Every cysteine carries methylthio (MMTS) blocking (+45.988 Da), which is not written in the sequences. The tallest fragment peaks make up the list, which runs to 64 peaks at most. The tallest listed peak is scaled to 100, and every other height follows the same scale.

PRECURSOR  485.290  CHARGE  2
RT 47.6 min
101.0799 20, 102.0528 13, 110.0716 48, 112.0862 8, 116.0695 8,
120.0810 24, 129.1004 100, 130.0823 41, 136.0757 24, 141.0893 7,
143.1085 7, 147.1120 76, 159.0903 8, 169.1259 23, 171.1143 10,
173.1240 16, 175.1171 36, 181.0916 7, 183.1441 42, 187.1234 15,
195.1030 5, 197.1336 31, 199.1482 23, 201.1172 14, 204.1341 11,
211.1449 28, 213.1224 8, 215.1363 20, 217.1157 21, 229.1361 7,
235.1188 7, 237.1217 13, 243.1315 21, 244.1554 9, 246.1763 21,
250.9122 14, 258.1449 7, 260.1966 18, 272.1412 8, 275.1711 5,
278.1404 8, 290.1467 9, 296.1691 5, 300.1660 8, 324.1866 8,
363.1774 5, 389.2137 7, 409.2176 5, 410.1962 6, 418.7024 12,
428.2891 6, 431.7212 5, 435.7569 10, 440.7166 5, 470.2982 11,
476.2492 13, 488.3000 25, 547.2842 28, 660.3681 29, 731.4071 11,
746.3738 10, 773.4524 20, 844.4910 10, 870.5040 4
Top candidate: VPLIASGGAGK (confidence 0.99)
Explained intensity: 19%
Bonds covered: 9 of 10
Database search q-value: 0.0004
Protein: Imidazole glycerol phosphate synthase subunit HisF (hisF, A8FNR4)
Residues: 201-211
Species: Campylobacter jejuni
Order not shown by the fragments: none
Assignments:
101.0799 20 = none, 102.0528 13 = none, 110.0716 48 = none, 112.0862 8 = none, 116.0695 8 = none,
120.0810 24 = none, 129.1004 100 = none, 130.0823 41 = none, 136.0757 24 = none, 141.0893 7 = none,
143.1085 7 = none, 147.1120 76 = y1, 159.0903 8 = none, 169.1259 23 = none, 171.1143 10 = none,
173.1240 16 = none, 175.1171 36 = none, 181.0916 7 = none, 183.1441 42 = none, 187.1234 15 = none,
195.1030 5 = none, 197.1336 31 = none, 199.1482 23 = none, 201.1172 14 = none, 204.1341 11 = y2,
211.1449 28 = none, 213.1224 8 = none, 215.1363 20 = none, 217.1157 21 = none, 229.1361 7 = none,
235.1188 7 = none, 237.1217 13 = none, 243.1315 21 = none, 244.1554 9 = none, 246.1763 21 = none,
250.9122 14 = none, 258.1449 7 = y3-NH3, 260.1966 18 = none, 272.1412 8 = none, 275.1711 5 = y3,
278.1404 8 = none, 290.1467 9 = none, 296.1691 5 = none, 300.1660 8 = none, 324.1866 8 = none,
363.1774 5 = none, 389.2137 7 = y5, 409.2176 5 = none, 410.1962 6 = none, 418.7024 12 = none,
428.2891 6 = none, 431.7212 5 = none, 435.7569 10 = y10++, 440.7166 5 = none, 470.2982 11 = none,
476.2492 13 = y6, 488.3000 25 = none, 547.2842 28 = y7, 660.3681 29 = y8, 731.4071 11 = none,
746.3738 10 = none, 773.4524 20 = y9, 844.4910 10 = none, 870.5040 4 = y10

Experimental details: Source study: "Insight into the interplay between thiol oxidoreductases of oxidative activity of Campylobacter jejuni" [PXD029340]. The sample derives from Campylobacter jejuni subsp. jejuni 81116. Experimental condition: strain: 81116; genome: CP000814; material: cells; extract: periplasmic proteins (osmotic shock, TCA precipitation); medium: BHI with 5% fetal bovine serum; time: 16-18 h; setting: microaerobic, 37 °C. The sample was digested using trypsin. MS used: Q Exactive.